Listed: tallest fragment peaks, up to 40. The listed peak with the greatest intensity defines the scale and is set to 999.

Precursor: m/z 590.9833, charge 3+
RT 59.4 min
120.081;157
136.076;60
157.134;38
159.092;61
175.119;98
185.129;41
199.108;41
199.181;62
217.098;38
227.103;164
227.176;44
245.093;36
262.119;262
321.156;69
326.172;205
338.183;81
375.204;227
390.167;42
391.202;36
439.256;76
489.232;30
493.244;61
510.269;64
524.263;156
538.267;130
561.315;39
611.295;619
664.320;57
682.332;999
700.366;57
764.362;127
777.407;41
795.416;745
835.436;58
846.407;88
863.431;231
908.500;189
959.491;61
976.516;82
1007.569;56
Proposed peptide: FNLYPEVILASWYR
Confidence: fairly high, 90%
PTMs: none | Chemical formula: C87H123N19O21 | Error: +7.9 ppm | Intensity explained: 96% | Protein: Protein C-mannosyl-transferase DPY19L1 (DPY19L1, Q2PZI1) | Protein's organism: Homo sapiens | Observed mass: 1769.928 Da | Residues whose order the peaks leave open: F1-N2, P5-E6
Labelled peaks: imm(F) (120.08); imm(Y) (136.08); LA-CO internal (157.13); imm(W) (159.09); y1 (175.12); LA internal (185.13); PE-CO internal (199.11); IL-CO internal (199.18); PE internal (227.10); IL internal (227.18); b2-NH3 (245.09); b2 (262.12); y2-NH3 (321.16); PEV internal (326.17); y2 (338.18); b3 (375.20); YPE internal (390.17); PEVI internal (439.26); YPEV internal (489.23); a4 (510.27); y3 (524.26); b4 (538.27); y4 (611.30); y5-H2O (664.32); y5 (682.33); b6 (764.36); y6-H2O (777.41); y6 (795.42); a7 (835.44); b7-NH3 (846.41); b7 (863.43); y7 (908.50); b8-NH3 (959.49); b8 (976.52); y8 (1007.57)

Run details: The biological material was derived from Homo sapiens. Digestion enzyme: trypsin. The experiment used HCD for fragmentation.